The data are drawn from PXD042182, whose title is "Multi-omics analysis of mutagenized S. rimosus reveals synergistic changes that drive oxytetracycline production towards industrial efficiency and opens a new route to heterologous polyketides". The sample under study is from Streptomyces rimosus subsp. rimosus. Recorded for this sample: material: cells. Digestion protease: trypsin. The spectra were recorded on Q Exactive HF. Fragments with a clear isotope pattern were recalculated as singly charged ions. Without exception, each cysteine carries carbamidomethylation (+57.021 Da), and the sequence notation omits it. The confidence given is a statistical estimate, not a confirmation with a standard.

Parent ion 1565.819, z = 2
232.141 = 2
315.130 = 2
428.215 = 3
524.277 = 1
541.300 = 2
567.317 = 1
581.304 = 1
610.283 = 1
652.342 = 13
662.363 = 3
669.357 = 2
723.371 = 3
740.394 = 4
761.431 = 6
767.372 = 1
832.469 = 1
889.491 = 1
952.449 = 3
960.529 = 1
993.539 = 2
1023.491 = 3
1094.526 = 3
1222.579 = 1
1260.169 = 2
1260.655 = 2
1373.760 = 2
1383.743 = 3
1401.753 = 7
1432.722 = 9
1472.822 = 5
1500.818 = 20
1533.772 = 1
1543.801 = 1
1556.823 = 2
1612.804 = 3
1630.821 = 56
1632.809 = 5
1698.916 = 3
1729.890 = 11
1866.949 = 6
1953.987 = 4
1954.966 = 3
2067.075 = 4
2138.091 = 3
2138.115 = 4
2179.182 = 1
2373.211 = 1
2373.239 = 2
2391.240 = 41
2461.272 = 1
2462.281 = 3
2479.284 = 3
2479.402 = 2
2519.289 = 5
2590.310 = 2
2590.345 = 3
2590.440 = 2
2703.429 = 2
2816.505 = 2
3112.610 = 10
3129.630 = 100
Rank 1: ANELLAGAPGVALSHVPTPLQAAGQDASYVGR - 99%
Formula: C137H220N40O44 | Calculated mass: 3129.6207 Da | Cleavages seen: 22 of 31 | Source protein: Aspartate-semialdehyde dehydrogenase (asd2, A0ABY3Z7M0) | Position in protein: 271-302 | Protein's organism: Streptomyces rimosus | Residues the ladder does not order: A1-E3, P9-V11, P19-L20, G24-Q25, S28-V30, G31-R32
Peaks accounted for:
232.141 = 2 = y2
315.130 = 2 = b3
428.215 = 3 = b4
524.277 = 1 = b5-NH3
541.300 = 2 = b5
567.317 = 1 = none
581.304 = 1 = y5
610.283 = 1 = none
652.342 = 13 = y6
662.363 = 3 = none
669.357 = 2 = b7
723.371 = 3 = b8-NH3
740.394 = 4 = b8
761.431 = 6 = none
767.372 = 1 = y7
832.469 = 1 = none
889.491 = 1 = b19-H2O^2
952.449 = 3 = y9
960.529 = 1 = none
993.539 = 2 = b11
1023.491 = 3 = y10
1094.526 = 3 = y11
1222.579 = 1 = y12
1260.169 = 2 = none
1260.655 = 2 = none
1373.760 = 2 = a15
1383.743 = 3 = b15-H2O
1401.753 = 7 = b15
1432.722 = 9 = y14
1472.822 = 5 = a16
1500.818 = 20 = b16
1533.772 = 1 = y15
1543.801 = 1 = none
1556.823 = 2 = parent-H2O^2
1612.804 = 3 = y16-H2O
1630.821 = 56 = y16
1632.809 = 5 = none
1698.916 = 3 = b18
1729.890 = 11 = y17
1866.949 = 6 = y18
1953.987 = 4 = y19
1954.966 = 3 = none
2067.075 = 4 = y20
2138.091 = 3 = y21
2138.115 = 4 = none
2179.182 = 1 = b23
2373.211 = 1 = none
2373.239 = 2 = y24-H2O
2391.240 = 41 = y24
2461.272 = 1 = b26-H2O
2462.281 = 3 = y25
2479.284 = 3 = b26
2479.402 = 2 = none
2519.289 = 5 = y26
2590.310 = 2 = none
2590.345 = 3 = y27
2590.440 = 2 = none
2703.429 = 2 = y28
2816.505 = 2 = y29
3112.610 = 10 = none
3129.630 = 100 = none